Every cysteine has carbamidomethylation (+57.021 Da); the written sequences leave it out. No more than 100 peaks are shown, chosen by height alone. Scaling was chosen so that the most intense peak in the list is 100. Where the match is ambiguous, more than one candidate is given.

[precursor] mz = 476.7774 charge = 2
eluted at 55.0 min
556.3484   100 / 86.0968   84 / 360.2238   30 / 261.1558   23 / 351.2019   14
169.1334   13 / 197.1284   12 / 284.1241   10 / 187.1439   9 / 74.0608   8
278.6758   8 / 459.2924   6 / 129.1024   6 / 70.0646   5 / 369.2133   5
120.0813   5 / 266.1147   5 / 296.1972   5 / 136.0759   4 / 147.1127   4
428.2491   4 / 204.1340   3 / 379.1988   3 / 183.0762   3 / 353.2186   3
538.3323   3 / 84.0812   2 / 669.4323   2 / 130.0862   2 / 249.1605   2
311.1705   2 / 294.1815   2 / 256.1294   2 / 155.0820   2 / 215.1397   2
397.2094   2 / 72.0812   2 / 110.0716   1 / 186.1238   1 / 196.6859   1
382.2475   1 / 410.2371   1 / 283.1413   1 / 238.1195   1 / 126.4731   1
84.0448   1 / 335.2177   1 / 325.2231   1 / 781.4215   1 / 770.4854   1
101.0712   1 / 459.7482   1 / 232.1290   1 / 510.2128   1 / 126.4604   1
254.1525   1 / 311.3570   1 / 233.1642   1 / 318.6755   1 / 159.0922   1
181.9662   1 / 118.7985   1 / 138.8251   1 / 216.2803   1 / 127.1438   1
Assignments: 147.11 (y1+), 204.13 (y2+), 261.16 (y3+), 360.22 (y4+), 459.29 (y5+), 556.35 (y6+), 278.68 (y6++), 669.43 (y7+), 335.22 (y7++), 183.08 (b2+), 284.12 (b3+), 397.21 (b4+), 129.10 (y1-H2O+), 130.09 (y1-NH3+), 186.12 (y2-H2O+), 266.11 (b3-H2O+), 379.20 (b4-H2O+), 84.04 (a1+), 155.08 (a2+), 256.13 (a3+), 369.21 (a4+), 169.13 (internal PV-CO), 187.14 (internal TL-CO), 197.13 (internal PV), 215.14 (internal TL), 296.20 (internal PVV), 353.22 (internal PVVG), 410.24 (internal PVVGG), 70.06 (imm. P), 72.08 (imm. V), 74.06 (imm. T), 84.08 (imm. K-NH3), 86.10 (imm. L/I), 101.07 (imm. Q)
Leading candidate: (-17.03)-QATLPVVGGK
Match confidence: almost certain
Alternatives: -
Chemical formula: C43H73N11O13 | Matched intensity: 88% | Protein match: Proline--tRNA ligase (SMACR_01158, A0A8S8ZFQ8) | Species: Sordaria macrospora | Precursor neutral mass: 951.540 Da | Order not fixed by the main ion series: Q1-A2

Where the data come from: organism=Sordaria macrospora. Sample details: strain: R19027 (wild type); genotype: wild type; genome: PRJNA391581; material: mycelium; time: 7 days; medium: BMM liquid medium; method: trypsin digestion, pH 8. Digested with trypsin.